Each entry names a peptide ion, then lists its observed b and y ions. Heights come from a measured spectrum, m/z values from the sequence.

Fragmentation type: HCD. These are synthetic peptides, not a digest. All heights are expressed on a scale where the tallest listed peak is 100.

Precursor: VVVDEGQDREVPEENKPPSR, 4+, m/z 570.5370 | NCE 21
199.144 [18] (b2)
298.213 [1] (b3)
579.955 [2] (y15^3+)
622.970 [3] (y16^3+)
661.312 [16] (y17^3+)
694.335 [100] (y18^3+)
727.362 [8] (b7)

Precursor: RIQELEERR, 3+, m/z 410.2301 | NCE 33
166.114 [58] (y2^2+)
175.119 [100] (y1)
230.635 [95] (y3^2+)
270.192 [26] (b2)
331.220 [11] (y2)
351.698 [42] (y5^2+)
398.251 [47] (b3)
416.220 [5] (y6^2+)
460.263 [11] (y3)
480.249 [16] (y7^2+)
527.294 [89] (b4)
527.786 [11] (b8^2+)
536.791 [84] (y8^2+)
589.305 [11] (y4)
640.378 [16] (b5)
769.420 [32] (b6)
898.463 [16] (b7)

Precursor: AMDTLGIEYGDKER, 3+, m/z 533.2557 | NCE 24
175.119 [9] (y1)
203.085 [15] (b2)
304.162 [3] (y2)
318.112 [4] (b3)
384.188 [3] (y6^2+)
419.159 [3] (b4)
448.709 [2] (y7^2+)
505.251 [8] (y8^2+)
532.244 [1] (b5)
533.762 [59] (y9^2+)
590.304 [16] (y10^2+)
604.305 [3] (y5)
640.828 [23] (y11^2+)
698.341 [100] (y12^2+)
763.861 [10] (y13^2+)
767.368 [4] (y6)
896.411 [6] (y7)
1009.495 [1] (y8)
1066.516 [4] (y9)

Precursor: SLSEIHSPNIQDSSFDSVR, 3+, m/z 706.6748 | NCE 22
175.119 [3] (y1)
201.123 [44] (b2)
288.155 [5] (b3)
361.219 [7] (y3)
399.193 [6] (y7^2+)
476.246 [14] (y4)
483.238 [17] (b9^2+)
520.736 [17] (y9^2+)
539.780 [28] (b10^2+)
577.278 [11] (y10^2+)
603.809 [32] (b11^2+)
623.315 [27] (y5)
634.299 [3] (y11^2+)
661.323 [31] (b12^2+)
667.341 [3] (b6)
704.839 [15] (b13^2+)
710.347 [29] (y6)
726.342 [4] (y13^2+)
748.355 [6] (b14^2+)
754.373 [8] (b7)
794.871 [8] (y14^2+)
797.379 [37] (y7)
851.426 [7] (b8)
912.406 [82] (y8)
915.935 [10] (y16^2+)
959.451 [100] (y17^2+)
965.469 [37] (b9)
1040.464 [32] (y9)
1078.553 [28] (b10)
1206.611 [4] (b11)